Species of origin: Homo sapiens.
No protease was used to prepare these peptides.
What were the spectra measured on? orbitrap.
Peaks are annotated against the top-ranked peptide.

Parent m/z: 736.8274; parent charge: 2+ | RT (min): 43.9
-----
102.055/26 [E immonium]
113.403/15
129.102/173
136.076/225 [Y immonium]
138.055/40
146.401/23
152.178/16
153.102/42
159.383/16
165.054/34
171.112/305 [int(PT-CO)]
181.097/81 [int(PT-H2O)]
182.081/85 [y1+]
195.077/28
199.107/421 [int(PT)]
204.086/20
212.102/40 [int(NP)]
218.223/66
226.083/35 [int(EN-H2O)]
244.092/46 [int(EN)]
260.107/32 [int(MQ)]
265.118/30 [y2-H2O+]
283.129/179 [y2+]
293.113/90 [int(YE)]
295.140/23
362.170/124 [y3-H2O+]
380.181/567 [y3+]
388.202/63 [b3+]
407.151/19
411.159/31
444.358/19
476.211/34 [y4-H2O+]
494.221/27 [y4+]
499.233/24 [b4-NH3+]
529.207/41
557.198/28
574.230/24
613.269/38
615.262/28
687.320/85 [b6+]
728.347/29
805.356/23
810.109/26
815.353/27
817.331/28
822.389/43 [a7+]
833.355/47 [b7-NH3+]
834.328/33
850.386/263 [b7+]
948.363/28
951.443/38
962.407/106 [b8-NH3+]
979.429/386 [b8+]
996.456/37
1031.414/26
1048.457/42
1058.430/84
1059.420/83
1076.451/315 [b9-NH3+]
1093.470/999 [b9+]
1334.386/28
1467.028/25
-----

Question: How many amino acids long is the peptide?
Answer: It has 12 residues.

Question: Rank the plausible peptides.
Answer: KMQQNGYENPTY - confident

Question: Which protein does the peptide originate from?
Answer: Amyloid-beta precursor protein (APP, P05067), residues 751 to 762.

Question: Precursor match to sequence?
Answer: 0.0 ppm, based on a calculated m/z of 736.8274.

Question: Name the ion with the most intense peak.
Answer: It is b9+ at m/z 1093.470: the first 9 residues (KMQQNGYEN), charge 1+.